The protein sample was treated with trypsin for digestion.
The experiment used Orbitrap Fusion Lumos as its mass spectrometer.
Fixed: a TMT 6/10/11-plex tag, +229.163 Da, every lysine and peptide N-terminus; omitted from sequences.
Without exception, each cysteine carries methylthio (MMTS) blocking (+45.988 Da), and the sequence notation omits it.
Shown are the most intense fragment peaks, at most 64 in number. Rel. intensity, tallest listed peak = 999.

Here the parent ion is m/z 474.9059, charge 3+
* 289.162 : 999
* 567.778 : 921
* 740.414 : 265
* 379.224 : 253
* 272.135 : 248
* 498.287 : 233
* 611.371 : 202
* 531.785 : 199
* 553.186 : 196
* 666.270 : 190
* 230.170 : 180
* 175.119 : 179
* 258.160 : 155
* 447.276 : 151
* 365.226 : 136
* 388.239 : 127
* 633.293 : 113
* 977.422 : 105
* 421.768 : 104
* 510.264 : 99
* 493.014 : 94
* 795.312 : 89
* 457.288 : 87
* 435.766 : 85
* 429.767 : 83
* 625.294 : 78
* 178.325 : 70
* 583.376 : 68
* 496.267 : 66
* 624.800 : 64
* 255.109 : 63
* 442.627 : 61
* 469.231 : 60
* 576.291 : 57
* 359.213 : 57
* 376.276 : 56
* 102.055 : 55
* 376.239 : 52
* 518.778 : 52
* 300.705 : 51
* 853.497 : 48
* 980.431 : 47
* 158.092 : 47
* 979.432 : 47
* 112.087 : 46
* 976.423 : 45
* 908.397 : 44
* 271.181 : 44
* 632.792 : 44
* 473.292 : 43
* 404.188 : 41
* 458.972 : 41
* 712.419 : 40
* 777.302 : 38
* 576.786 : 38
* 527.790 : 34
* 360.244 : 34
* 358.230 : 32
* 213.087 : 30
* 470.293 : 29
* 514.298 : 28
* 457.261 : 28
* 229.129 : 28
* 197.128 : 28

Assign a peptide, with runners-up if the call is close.
ERLELCDNR
Certainty: 0.99

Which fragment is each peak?
289.162 -> y2, 567.778 -> b7(2+), 740.414 -> b4-NH3, 379.224 -> b4(2+), 272.135 -> y2-NH3, 498.287 -> b2-NH3, 611.371 -> b3-NH3, 553.186 -> y4, 666.270 -> y5, 230.170 -> tag ion, 175.119 -> y1, 258.160 -> b2(2+), 510.264 -> b6(2+), 795.312 -> y6, 435.766 -> b5(2+), 624.800 -> b8(2+), 469.231 -> prec-NH3(3+), 359.213 -> b1, 102.055 -> Imm-E, 853.497 -> b5-NH3, 158.092 -> y1-NH3, 112.087 -> Imm-R-NH3, 908.397 -> y7, 404.188 -> y3, 777.302 -> y6-H2O

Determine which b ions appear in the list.
b1, b2, b4, b5, b6, b7 and b8.

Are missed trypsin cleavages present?
The number of missed sites is 1: after R2.

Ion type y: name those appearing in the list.
y1, y2, y3, y4, y5, y6 and y7.